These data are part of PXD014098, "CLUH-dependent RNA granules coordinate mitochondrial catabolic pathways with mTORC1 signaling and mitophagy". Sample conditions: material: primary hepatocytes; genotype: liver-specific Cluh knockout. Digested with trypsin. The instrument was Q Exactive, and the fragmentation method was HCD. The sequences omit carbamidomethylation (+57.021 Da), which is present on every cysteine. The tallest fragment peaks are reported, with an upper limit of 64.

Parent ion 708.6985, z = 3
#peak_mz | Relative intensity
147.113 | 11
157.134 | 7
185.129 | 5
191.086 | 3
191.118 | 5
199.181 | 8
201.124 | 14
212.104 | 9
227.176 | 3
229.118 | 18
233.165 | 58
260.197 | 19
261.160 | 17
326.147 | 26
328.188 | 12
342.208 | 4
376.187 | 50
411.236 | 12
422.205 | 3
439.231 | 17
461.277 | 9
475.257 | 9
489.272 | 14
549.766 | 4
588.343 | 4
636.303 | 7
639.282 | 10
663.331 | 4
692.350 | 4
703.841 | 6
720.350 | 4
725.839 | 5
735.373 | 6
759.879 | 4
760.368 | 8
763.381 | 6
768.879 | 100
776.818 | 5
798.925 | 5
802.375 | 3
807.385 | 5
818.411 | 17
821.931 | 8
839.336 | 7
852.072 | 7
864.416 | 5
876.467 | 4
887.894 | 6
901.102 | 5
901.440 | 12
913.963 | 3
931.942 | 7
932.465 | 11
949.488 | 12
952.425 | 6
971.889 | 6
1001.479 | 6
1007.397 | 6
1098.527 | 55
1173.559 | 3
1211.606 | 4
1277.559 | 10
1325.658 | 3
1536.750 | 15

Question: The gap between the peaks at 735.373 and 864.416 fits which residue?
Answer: A gap of 129.043 fits glutamate (E), residue mass 129.043.

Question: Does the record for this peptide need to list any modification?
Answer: The answer is no.

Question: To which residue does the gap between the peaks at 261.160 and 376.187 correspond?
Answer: The interval measures 115.027 and matches aspartate (D), residue mass 115.027.

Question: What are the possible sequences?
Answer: FIDLVPNNLPHEVTCDIK
Confidence: 99%

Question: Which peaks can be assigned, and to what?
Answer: {"y1": 147.113, "internal VT": 201.124, "internal PN": 212.104, "internal ID": 229.118, "a2": 233.165, "y2": 260.197, "b2": 261.160, "internal PNN": 326.147, "internal DLV": 328.188, "b3": 376.187, "internal PNNL": 439.231, "a4": 461.277, "b4": 489.272, "y9²⁺": 549.766, "b5": 588.343, "y5": 636.303, "y11²⁺": 663.331, "y12²⁺": 720.350, "y6": 735.373, "y13-H2O²⁺": 759.879, "y13-NH3²⁺": 760.368, "y13²⁺": 768.879, "y14²⁺": 818.411, "y7": 864.416, "y16²⁺": 932.465, "y8": 1001.479, "y9": 1098.527, "y10": 1211.606, "y11": 1325.658, "y13": 1536.750}

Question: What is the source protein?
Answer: Cytochrome P450 2C54 (Cyp2c54, Q6XVG2), residues 358 to 375.

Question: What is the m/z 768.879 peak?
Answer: Peak m/z 768.879 -> y13²⁺: the last 13 residues (PNNLPHEVTCDIK), charge 2+.

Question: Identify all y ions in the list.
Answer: y1, y2, y5, y6, y7, y8, y9, y10, y11, y12, y13, y14 and y16.